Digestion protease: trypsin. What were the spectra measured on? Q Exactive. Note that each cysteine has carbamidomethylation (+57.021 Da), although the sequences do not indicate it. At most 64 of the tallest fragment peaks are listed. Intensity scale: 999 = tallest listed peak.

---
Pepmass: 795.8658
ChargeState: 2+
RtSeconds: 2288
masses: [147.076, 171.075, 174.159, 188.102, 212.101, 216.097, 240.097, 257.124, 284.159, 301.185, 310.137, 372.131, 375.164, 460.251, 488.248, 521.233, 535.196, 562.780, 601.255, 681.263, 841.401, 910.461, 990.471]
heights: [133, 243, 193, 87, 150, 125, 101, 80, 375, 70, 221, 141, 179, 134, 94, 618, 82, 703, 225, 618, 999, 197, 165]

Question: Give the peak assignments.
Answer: 147.076 -> y1 +Q; 310.137 -> y2 +Y; 521.233 -> y4 +PN; 681.263 -> y5 +C; 990.471 -> y8 +PLV; 216.097 -> b2 +SQ; 601.255 -> b5 +QQE; 910.461 -> b8 +PLV; 188.102 -> a2; 212.101 -> int PN; 257.124 -> int QQ; 372.131 -> int CPN; 375.164 -> int PNY; 535.196 -> int CPNY

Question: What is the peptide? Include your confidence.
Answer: SQQQEPLVCPNYQ - 0.99

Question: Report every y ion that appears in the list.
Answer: y1, y2, y4, y5 and y8.

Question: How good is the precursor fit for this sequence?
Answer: Referenced to the computed m/z of 795.8645, the error is +1.7 ppm.

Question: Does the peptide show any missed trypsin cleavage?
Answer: No missed sites.

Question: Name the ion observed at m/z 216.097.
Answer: m/z 216.097, ion b2, the first 2 residues (SQ), charge 1+.